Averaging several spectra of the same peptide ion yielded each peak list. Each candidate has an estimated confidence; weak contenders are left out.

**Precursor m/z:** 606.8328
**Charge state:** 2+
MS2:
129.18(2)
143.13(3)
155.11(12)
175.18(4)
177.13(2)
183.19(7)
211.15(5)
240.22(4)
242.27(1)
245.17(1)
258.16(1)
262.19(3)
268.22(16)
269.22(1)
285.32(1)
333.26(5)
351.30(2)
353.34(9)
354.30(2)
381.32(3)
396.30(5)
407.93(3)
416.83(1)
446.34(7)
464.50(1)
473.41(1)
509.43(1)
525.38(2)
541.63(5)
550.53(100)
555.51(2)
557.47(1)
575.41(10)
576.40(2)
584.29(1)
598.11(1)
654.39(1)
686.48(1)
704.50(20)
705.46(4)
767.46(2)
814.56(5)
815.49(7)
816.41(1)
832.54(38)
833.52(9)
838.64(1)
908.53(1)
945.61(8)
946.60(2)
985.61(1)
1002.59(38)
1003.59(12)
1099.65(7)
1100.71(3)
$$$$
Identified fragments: 175.18 -> y1, 183.19 -> a2, 211.15 -> b2, 240.22 -> a3, 262.19 -> y2, 268.22 -> b3, 333.26 -> y3, 353.34 -> a4, 381.32 -> b4, 407.93 -> y7-H2O++, 446.34 -> y4, 550.53 -> y10++, 575.41 -> y5, 576.40 -> y5 isotope, 704.50 -> y6, 705.46 -> y6 isotope, 767.46 -> b7, 814.56 -> y7-H2O, 815.49 -> y7-NH3, 816.41 -> y7-NH3 isotope, 832.54 -> y7, 833.52 -> y7 isotope, 945.61 -> y8, 946.60 -> y8 isotope, 1002.59 -> y9, 1003.59 -> y9 isotope, 1099.65 -> y10, 1100.71 -> y10 isotope
Likeliest peptide: LPGIQEELASR [0.99]
Chemical formula: C52H89N15O18; Calculated monoisotopic mass: 1211.6510 Da; Backbone bonds with an ion: 10 of 10

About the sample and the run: The sample analysed here came from Zea mays. Dissociation method: HCD. MS2 resolution: low (0.5 m/z tolerance).